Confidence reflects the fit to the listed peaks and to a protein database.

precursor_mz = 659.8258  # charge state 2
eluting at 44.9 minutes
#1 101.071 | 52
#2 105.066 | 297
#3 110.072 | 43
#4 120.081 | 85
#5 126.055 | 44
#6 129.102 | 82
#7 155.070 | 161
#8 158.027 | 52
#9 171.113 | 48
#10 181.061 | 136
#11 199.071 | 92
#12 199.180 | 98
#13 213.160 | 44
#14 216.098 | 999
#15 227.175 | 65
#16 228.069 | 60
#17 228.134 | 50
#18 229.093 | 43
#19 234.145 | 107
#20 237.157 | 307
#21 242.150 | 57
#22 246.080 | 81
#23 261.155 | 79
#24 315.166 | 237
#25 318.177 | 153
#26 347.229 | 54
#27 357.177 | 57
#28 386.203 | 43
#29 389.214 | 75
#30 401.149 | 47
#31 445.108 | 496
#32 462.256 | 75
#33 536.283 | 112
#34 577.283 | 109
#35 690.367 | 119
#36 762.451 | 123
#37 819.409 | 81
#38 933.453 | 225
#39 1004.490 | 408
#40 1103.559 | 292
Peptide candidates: {"SQVANEIDDISK": "confident, 99%"}
Modifications: none
Elemental formula: C54H91N15O23
Calculated mass: 1317.6412 Da
Mass error: -3.2 ppm
Intensity explained: 54%
Bond coverage: 9 of 11
Protein: Nuclear anchorage protein 1 (anc-1, Q9N4M4)
Organism: Caenorhabditis elegans
Observed mass: 1317.637 Da
Identified fragments:
#1 101.071 | 52 "Imm-Q"
#2 105.066 | 297 "?"
#3 110.072 | 43 "?"
#4 120.081 | 85 "?"
#5 126.055 | 44 "?"
#6 129.102 | 82 "y1-18"
#7 155.070 | 161 "?"
#8 158.027 | 52 "?"
#9 171.113 | 48 "VA internal"
#10 181.061 | 136 "?"
#11 199.071 | 92 "b2-17"
#12 199.180 | 98 "?"
#13 213.160 | 44 "?"
#14 216.098 | 999 "b2"
#15 227.175 | 65 "?"
#16 228.069 | 60 "?"
#17 228.134 | 50 "QV internal"
#18 229.093 | 43 "?"
#19 234.145 | 107 "y2"
#20 237.157 | 307 "?"
#21 242.150 | 57 "?"
#22 246.080 | 81 "?"
#23 261.155 | 79 "?"
#24 315.166 | 237 "b3"
#25 318.177 | 153 "?"
#26 347.229 | 54 "y3"
#27 357.177 | 57 "NEI internal"
#28 386.203 | 43 "b4"
#29 389.214 | 75 "?"
#30 401.149 | 47 "?"
#31 445.108 | 496 "?"
#32 462.256 | 75 "y4"
#33 536.283 | 112 "?"
#34 577.283 | 109 "y5"
#35 690.367 | 119 "y6"
#36 762.451 | 123 "?"
#37 819.409 | 81 "y7"
#38 933.453 | 225 "y8"
#39 1004.490 | 408 "y9"
#40 1103.559 | 292 "y10"

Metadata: Derived from Caenorhabditis elegans. Conditions of this sample: material: whole worms; genotype: wild type; time: day 5 of adulthood; extract: diGly (K-ε-GG) peptide enrichment; treatment: vector RNAi (control). The protease used was trypsin. Acquisition details: instrument Q Exactive HF, fragmentation HCD.